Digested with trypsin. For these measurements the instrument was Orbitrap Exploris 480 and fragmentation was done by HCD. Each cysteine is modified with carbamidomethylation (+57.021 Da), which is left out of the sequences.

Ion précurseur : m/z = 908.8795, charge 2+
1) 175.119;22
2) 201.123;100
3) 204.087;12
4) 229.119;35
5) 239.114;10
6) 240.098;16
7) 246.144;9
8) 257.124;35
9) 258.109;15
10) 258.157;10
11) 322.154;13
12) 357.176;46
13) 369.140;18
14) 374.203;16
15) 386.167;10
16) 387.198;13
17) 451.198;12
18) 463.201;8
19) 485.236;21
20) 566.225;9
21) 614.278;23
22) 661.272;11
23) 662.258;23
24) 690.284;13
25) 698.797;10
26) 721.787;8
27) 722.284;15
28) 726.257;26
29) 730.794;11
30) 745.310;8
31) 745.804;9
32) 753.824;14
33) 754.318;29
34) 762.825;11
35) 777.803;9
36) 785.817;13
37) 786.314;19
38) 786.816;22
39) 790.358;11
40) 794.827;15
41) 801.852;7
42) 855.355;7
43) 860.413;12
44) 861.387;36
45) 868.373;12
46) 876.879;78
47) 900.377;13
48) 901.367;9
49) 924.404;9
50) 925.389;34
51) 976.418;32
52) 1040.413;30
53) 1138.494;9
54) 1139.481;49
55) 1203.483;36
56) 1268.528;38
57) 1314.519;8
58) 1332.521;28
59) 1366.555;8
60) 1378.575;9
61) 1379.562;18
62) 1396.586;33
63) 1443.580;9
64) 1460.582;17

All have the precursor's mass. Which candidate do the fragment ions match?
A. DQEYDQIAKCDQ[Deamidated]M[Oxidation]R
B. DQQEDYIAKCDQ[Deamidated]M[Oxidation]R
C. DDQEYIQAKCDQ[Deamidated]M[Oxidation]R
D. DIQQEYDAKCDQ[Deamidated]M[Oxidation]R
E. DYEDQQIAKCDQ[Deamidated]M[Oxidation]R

Answer: D

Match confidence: secure
Matched peaks: 175.119 -> y1+; 322.154 -> y2+; 451.198 -> y3+; 566.225 -> y4+; 726.257 -> y5+; 925.389 -> y7+; 463.201 -> y7++; 1040.413 -> y8+; 1203.483 -> y9+; 1332.521 -> y10+; 1460.582 -> y11+; 730.794 -> y11++; 794.827 -> y12++; 229.119 -> b2+; 357.176 -> b3+; 485.236 -> b4+; 614.278 -> b5+; 1366.555 -> b11+; 258.157 -> y2-CH4SO+; 387.198 -> y3-CH4SO+; 662.258 -> y5-CH4SO+; 790.358 -> y6-CH4SO+; 861.387 -> y7-CH4SO+; 976.418 -> y8-CH4SO+; 1139.481 -> y9-CH4SO+; 1268.528 -> y10-CH4SO+; 1314.519 -> y10-H2O+; 1396.586 -> y11-CH4SO+; 698.797 -> y11-CH4SO++; 721.787 -> y11-H2O++; 722.284 -> y11-NH3++; 762.825 -> y12-CH4SO++; 785.817 -> y12-H2O++; 786.314 -> y12-NH3++; 201.123 -> a2+; 876.879 -> p-CH4SO++; 240.098 -> int QE-H2O; 257.124 -> int QQ; 258.109 -> int QE; 386.167 -> int QQE; 786.816 -> y12-NH3++ 13C